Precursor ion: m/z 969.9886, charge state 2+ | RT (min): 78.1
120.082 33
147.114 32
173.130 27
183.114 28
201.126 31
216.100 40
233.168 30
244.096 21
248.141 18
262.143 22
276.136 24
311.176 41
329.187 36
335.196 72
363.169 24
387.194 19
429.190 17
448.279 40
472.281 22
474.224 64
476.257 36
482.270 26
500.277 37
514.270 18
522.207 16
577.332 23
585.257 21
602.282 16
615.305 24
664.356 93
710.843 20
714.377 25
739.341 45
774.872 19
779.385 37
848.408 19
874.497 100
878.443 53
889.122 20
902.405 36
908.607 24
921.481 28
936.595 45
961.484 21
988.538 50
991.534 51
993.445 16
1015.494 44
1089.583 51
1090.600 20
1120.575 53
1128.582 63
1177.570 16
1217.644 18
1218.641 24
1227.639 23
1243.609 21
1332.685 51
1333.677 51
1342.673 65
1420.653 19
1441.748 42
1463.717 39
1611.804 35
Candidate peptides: {"LSQFMDQTNPLSEISTK": "very high"}
Modified residues: none
Molecular formula: C83H135N21O30S
Calculated mass: 1937.9404 Da
Mass error: +11.4 ppm
Share of listed intensity explained: 43%
Backbone bonds with an ion: 13 of 16
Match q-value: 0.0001
Ion assignments:
120.08 → immonium F
147.11 → y1
173.13 → a2
183.11 → b2-18
201.13 → b2
311.18 → b3-18
329.19 → b3
335.20 → y3
363.17 → internal SQF
448.28 → y4
476.26 → b4
522.21 → internal QFMD
577.33 → y5
664.36 → y6
874.50 → y8
961.48 → p-17^2+
988.54 → y9
1089.58 → y10
1217.64 → y11
1218.64 → y11 isotope
1332.69 → y12
1333.68 → y12 isotope
1463.72 → y13

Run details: The digesting enzyme was trypsin. Instrument: Orbitrap Fusion, HCD.